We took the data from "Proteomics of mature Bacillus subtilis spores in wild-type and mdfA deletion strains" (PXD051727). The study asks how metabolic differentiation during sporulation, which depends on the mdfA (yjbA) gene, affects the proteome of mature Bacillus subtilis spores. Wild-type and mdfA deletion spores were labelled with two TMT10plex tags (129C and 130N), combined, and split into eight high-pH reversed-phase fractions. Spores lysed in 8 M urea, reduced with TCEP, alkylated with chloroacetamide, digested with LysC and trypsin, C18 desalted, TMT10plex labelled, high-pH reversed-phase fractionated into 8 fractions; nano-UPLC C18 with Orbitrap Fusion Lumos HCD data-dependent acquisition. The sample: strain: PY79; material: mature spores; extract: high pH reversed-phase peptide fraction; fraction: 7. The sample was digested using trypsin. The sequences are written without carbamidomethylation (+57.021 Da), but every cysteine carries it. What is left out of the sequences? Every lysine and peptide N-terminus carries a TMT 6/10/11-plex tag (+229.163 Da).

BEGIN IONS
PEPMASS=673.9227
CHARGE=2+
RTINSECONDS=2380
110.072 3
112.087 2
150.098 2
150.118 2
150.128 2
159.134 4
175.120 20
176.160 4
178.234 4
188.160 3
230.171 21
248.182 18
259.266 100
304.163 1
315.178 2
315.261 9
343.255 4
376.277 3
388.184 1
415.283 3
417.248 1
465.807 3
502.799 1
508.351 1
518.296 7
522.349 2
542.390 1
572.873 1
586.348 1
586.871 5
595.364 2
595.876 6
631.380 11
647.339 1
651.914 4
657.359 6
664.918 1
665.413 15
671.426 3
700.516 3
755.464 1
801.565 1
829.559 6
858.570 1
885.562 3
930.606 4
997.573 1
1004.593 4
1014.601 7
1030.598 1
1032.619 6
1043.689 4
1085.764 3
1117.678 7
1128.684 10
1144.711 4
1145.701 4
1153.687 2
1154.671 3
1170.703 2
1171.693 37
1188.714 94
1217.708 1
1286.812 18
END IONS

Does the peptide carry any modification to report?
Negative.

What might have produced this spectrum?
#1 LKETLER (secure, 99%)

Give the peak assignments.
175.120 is y1, 304.163 is y2, 417.248 is y3, 518.296 is y4, 647.339 is y5, 1004.593 is y6, 502.799 is y6^2, 343.255 is b1, 700.516 is b2, 829.559 is b3, 930.606 is b4, 465.807 is b4^2, 1043.689 is b5, 522.349 is b5^2, 586.871 is b6^2, 315.261 is a1, 801.565 is a3, 664.918 is p-H2O^2, 665.413 is p-NH3^2, 112.087 is R-NH3 immonium, 230.171 is cleaved tag

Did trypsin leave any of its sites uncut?
1, namely after K2.

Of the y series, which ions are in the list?
y1, y2, y3, y4, y5 and y6.

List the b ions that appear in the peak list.
b1, b2, b3, b4, b5 and b6.

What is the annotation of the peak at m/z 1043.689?
The annotation at m/z 1043.689 is b5, which stands for the first 5 residues (LKETL), charge 1+.